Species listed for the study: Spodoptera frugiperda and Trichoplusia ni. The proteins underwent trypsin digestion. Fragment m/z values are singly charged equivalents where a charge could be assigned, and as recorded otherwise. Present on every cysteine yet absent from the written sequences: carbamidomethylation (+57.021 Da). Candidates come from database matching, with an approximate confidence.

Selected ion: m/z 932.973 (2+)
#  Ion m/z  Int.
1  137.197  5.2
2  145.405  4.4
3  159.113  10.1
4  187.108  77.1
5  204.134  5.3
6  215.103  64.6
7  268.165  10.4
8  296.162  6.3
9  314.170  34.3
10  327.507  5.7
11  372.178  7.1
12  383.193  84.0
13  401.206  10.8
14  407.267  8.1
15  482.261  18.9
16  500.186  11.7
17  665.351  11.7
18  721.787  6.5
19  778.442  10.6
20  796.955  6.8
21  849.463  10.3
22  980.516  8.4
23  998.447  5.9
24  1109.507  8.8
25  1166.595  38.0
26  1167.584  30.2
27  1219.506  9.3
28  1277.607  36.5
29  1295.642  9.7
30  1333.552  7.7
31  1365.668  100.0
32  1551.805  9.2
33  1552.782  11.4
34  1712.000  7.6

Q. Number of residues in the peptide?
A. The peptide has 17 residues.

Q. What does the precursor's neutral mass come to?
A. 1863.931 Da, where the mass equals 2 times (m/z − 1.00728).

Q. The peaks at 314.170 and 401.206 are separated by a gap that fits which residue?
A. A gap of 87.036 fits serine (S), residue mass 87.032.

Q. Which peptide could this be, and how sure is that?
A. DVVSVAQGEMALEEFLK (confidence 99%)

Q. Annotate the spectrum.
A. 187.108 -> a2; 215.103 -> b2; 296.162 -> b3-H2O; 314.170 -> b3; 372.178 -> int. LEE; 383.193 -> b4-H2O; 401.206 -> b4; 407.267 -> y3; 482.261 -> b5-H2O; 665.351 -> y5; 778.442 -> y6; 849.463 -> y7; 980.516 -> y8; 998.447 -> b10-H2O; 1166.595 -> y10; 1277.607 -> y11-NH3; 1365.668 -> y12